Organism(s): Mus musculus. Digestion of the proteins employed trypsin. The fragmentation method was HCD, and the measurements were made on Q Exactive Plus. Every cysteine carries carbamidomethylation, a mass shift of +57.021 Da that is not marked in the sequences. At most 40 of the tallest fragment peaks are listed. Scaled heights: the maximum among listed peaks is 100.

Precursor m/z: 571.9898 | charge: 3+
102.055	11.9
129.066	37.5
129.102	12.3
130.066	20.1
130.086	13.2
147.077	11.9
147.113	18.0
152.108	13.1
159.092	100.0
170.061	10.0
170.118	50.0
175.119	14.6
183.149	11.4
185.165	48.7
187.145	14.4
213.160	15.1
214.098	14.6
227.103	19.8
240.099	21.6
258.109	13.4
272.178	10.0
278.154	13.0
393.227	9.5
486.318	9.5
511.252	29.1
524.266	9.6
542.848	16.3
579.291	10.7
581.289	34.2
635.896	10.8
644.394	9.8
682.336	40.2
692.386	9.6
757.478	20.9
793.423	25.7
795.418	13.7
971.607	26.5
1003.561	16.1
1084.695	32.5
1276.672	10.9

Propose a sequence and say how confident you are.
1. EQWWLK[hydroxyisobutyryl]LRPIMK | strong, 90%

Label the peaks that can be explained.
imm. W 159.092, y_8 1084.695, y_7 971.607, b_2-H2O 240.099, y_6 757.478, y_1 147.113, y_8(2+) 542.848, b_2 258.109, y_1-NH3 130.086, y_2 278.154, y_1-H2O 129.102, a_1 102.055, y_9(2+) 635.896, y_5 644.394

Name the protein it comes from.
ATP-dependent 6-phosphofructokinase, platelet type (Pfkp, Q9WUA3), residues 747 to 758.

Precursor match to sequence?
The mass error is +2.3 ppm, as the calculated m/z is 571.9885.